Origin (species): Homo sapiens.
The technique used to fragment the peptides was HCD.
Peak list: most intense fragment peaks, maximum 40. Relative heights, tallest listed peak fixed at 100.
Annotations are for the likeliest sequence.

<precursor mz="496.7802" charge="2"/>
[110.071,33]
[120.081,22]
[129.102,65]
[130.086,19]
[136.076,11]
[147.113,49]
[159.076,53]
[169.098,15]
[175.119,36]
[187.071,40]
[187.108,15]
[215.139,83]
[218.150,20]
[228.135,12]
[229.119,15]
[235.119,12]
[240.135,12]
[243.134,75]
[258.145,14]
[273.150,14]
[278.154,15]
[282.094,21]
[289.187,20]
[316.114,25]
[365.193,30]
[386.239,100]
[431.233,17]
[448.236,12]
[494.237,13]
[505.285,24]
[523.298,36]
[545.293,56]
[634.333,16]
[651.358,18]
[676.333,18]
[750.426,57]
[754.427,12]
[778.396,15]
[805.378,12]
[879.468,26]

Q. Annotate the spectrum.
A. 147.113 = y1 +K, 218.150 = y2 +A, 289.187 = y3 +A, 386.239 = y4 +P, 523.298 = y5 +H, 651.358 = y6 +Q, 750.426 = y7 +V, 879.468 = y8 +Q[Deamidated], 243.134 = b2 +IQ[Deamidated], 129.102 = y1-18, 130.086 = y1-17, 634.333 = y6-17, 215.139 = a2, 169.098 = PA internal, 228.135 = VQ internal, 229.119 = Q[Deamidated]V internal, 235.119 = HP internal, 240.135 = PAA internal, 365.193 = VQH internal, 494.237 = Q[Deamidated]VQH internal, 110.071 = H immonium

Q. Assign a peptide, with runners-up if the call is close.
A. IQ[Deamidated]VQHPAAK
Confidence: confident, 99%

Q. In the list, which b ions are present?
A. b2.